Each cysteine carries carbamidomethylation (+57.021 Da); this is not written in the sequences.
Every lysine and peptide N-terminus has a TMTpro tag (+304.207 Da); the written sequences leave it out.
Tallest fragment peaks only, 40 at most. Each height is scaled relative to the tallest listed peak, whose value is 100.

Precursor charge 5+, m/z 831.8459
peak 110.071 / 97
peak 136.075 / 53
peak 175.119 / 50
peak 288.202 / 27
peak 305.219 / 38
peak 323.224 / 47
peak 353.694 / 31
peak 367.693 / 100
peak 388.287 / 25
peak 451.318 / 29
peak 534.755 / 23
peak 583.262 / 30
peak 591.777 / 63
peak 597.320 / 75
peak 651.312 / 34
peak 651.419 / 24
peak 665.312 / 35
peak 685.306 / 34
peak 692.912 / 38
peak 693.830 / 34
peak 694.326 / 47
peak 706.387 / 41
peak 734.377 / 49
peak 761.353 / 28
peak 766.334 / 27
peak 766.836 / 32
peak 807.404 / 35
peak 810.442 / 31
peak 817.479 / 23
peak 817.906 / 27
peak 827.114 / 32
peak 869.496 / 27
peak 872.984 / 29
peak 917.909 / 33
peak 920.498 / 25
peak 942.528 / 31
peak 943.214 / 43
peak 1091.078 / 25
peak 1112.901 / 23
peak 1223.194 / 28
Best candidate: EYHYGNNFGYIVAFKPFDGEEWKK (0.90)
Modified residues: only the fixed ones; Elemental formula: C173[13C]28H288N36[15N]8O50; Monoisotopic mass: 4154.2048 Da; Explained intensity: 46%; Protein match: Contactin-1 (CNTN1, Q12860); Observed mass: 4154.193 Da
Annotation:
110.07	H immonium
136.08	Y immonium
367.69	b3^2+
451.32	y1
534.76	b6^2+
583.26	b7-NH3^2+
591.78	b7^2+
597.32	b2
665.31	b8^2+
685.31	b9-NH3^2+
692.91	y6^2+
706.39	a3
734.38	b3
766.84	b10-NH3^2+

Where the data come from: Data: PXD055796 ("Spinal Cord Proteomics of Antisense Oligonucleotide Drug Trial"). The specimen is from Homo sapiens. Recorded for this sample: run type: fraction series; material: spinal cord tissue; extract: high-pH reversed-phase peptide fraction; fraction: 24. Cleaved with trypsin. Instrument: Orbitrap Astral; fragmentation: HCD.